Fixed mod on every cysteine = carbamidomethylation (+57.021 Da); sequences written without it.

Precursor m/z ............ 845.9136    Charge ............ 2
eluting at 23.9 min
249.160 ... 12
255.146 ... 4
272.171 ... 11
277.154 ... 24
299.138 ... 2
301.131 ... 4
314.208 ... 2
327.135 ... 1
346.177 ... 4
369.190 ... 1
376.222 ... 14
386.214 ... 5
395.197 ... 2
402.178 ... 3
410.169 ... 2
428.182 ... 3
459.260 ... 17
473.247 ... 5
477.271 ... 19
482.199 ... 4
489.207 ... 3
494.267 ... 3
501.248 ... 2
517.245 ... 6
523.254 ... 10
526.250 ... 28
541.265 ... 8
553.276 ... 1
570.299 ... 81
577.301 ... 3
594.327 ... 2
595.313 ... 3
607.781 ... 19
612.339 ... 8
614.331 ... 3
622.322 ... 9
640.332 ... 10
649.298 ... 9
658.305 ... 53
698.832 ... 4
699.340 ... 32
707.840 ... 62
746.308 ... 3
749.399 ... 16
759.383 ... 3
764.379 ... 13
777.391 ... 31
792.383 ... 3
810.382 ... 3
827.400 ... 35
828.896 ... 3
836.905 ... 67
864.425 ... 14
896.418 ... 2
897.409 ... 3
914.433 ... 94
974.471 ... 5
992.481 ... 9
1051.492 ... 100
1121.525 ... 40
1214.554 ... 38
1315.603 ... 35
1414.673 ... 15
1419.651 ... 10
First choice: YLVTYHSQEPSNPR (99%)
Monoisotopic mass: 1689.8111 Da
Explained intensity: 94%
Bonds covered: 12 of 13
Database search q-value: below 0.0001
Assigned peaks:
249.160 ... 12 a2+
255.146 ... 4 y2-NH3+
272.171 ... 11 y2+
277.154 ... 24 b2+
299.138 ... 2 ?
301.131 ... 4 int YH
314.208 ... 2 int LVT
327.135 ... 1 ?
346.177 ... 4 ?
369.190 ... 1 y3-NH3+
376.222 ... 14 b3+
386.214 ... 5 y3+
395.197 ... 2 ?
402.178 ... 3 int TYH
410.169 ... 2 ?
428.182 ... 3 ?
459.260 ... 17 b4-H2O+
473.247 ... 5 y4+
477.271 ... 19 b4+
482.199 ... 4 int HSQE
489.207 ... 3 int TYHS
494.267 ... 3 ?
501.248 ... 2 int VTYH
517.245 ... 6 y9-H2O++
523.254 ... 10 ?
526.250 ... 28 y9++
541.265 ... 8 ?
553.276 ... 1 y5-NH3+
570.299 ... 81 y5+
577.301 ... 3 ?
594.327 ... 2 ?
595.313 ... 3 ?
607.781 ... 19 y10++
612.339 ... 8 a5+
614.331 ... 3 ?
622.322 ... 9 b5-H2O+
640.332 ... 10 b5+
649.298 ... 9 y11-H2O++
658.305 ... 53 y11++
698.832 ... 4 y12-H2O++
699.340 ... 32 y6+
707.840 ... 62 y12++
746.308 ... 3 ?
749.399 ... 16 a6+
759.383 ... 3 b6-H2O+
764.379 ... 13 y13++
777.391 ... 31 b6+
792.383 ... 3 ?
810.382 ... 3 ?
827.400 ... 35 y7+
828.896 ... 3 ?
836.905 ... 67 prec-H2O++
864.425 ... 14 b7+
896.418 ... 2 y8-H2O+
897.409 ... 3 y8-NH3+
914.433 ... 94 y8+
974.471 ... 5 b8-H2O+
992.481 ... 9 b8+
1051.492 ... 100 y9+
1121.525 ... 40 b9+
1214.554 ... 38 y10+
1315.603 ... 35 y11+
1414.673 ... 15 y12+
1419.651 ... 10 b12+

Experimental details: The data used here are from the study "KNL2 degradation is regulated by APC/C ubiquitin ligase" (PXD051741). Species: Arabidopsis thaliana. Sample details: extract: IgG bead affinity purification, in-gel tryptic digest. The sample was digested using trypsin. Analysis was carried out on maXis.